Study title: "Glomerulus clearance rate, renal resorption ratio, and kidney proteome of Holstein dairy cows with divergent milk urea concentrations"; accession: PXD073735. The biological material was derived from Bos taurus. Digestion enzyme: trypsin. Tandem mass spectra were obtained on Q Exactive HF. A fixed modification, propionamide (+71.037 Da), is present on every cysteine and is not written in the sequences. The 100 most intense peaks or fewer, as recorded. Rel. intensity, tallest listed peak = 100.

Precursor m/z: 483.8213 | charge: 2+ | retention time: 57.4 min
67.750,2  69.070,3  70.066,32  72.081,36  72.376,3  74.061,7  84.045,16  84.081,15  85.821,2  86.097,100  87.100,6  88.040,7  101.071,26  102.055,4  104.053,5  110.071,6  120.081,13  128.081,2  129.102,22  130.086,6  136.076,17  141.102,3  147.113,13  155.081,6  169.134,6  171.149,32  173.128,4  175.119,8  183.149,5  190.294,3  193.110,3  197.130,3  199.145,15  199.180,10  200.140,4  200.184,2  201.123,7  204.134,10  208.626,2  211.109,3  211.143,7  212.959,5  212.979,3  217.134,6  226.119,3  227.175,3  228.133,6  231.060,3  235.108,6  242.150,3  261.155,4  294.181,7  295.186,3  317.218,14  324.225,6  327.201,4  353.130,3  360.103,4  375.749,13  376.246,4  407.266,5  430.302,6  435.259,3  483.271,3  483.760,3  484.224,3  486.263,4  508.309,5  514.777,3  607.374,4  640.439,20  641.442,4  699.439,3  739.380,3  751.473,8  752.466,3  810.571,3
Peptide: VVQPIILGK, probability 0.99
Modified residues: none; Chemical formula: C46H83N11O11; Calculated monoisotopic mass: 965.6274 Da; Precursor mass error: +0.7 ppm; Protein match: Multidrug resistance-associated protein 4 (LOC515333, G3MW12); Location: 107-115; Protein's organism: Bos taurus; Observed mass: 965.628 Da
Peak annotations: 70.066 P immonium; 72.081 V immonium; 84.045 Q-NH3 immonium; 84.081 K-NH3 immonium; 86.097 L/I immonium; 87.100 L/I immonium isotope; 101.071 Q immonium; 129.102 y1-H2O; 130.086 y1-NH3; 147.113 y1; 171.149 a2; 183.149 PI-CO internal; 199.145 b2; 199.180 II-CO internal; 200.140 VQ-CO internal; 200.184 II-CO internal isotope; 204.134 y2; 211.143 PI internal; 226.119 QP internal; 227.175 II internal; 228.133 VQ internal; 317.218 y3; 324.225 PII internal; 327.201 b3; 430.302 y4; 640.439 y6; 641.442 y6 isotope; 751.473 y7-NH3